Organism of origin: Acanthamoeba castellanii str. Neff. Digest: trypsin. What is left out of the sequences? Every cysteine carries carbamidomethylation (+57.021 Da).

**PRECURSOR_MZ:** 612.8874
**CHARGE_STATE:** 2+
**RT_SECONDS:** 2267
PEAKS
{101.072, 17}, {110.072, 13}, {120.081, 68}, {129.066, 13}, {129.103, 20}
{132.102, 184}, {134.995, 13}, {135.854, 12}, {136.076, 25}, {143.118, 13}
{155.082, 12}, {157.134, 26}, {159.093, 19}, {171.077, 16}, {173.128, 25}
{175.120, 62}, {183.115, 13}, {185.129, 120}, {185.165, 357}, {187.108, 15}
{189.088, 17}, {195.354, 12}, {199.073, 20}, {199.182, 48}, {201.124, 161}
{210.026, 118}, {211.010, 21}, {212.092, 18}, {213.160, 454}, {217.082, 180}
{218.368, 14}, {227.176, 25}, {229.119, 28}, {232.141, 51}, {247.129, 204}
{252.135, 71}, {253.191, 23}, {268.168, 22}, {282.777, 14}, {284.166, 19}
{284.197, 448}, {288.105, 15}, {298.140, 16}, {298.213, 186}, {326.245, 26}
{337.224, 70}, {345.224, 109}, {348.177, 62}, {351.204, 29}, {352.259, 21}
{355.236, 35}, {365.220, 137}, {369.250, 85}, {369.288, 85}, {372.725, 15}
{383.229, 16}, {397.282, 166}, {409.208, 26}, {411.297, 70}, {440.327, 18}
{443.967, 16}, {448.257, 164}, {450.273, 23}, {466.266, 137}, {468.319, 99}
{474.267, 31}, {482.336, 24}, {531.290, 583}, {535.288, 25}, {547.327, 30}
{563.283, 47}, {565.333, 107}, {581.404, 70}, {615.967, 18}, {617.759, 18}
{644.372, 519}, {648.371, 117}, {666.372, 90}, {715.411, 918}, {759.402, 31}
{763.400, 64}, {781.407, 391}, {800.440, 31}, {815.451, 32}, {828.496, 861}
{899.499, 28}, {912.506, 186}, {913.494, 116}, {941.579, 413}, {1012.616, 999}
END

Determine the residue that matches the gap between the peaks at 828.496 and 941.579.
The difference is 113.083, which corresponds to leucine or isoleucine (L/I), residue mass 113.084.

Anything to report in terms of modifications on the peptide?
No, none to report.

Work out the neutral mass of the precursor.
First m/z − 1.00728, then × 2: 1223.760 Da.

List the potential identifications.
1) VLALLALGEIGR | secure

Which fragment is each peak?
int(LA-CO) (157.134) | y1+ (175.120) | int(LA) (185.129) | a2+ (185.165) | int(LL-CO) (199.182) | b2+ (213.160) | int(LL) (227.176) | y2+ (232.141) | b3+ (284.197) | int(LAL) (298.213) | y3+ (345.224) | int(LALG) (355.236) | int(ALLA) (369.250) | a4+ (369.288) | b4+ (397.282) | int(LALL) (411.297) | y4+ (474.267) | y5+ (531.290) | b6+ (581.404) | y6+ (644.372) | y7+ (715.411) | y8+ (828.496) | y9+ (941.579) | y10+ (1012.616)

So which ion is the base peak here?
For m/z 1012.616, the assignment is y10+: the last 10 residues (ALLALGEIGR), charge 1+.

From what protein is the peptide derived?
Cullinassociated and neddylation-dissociated 1, putative (ACA1_141950, L8HBC4), residues 799 to 810.

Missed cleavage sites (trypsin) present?
Missed sites: 0.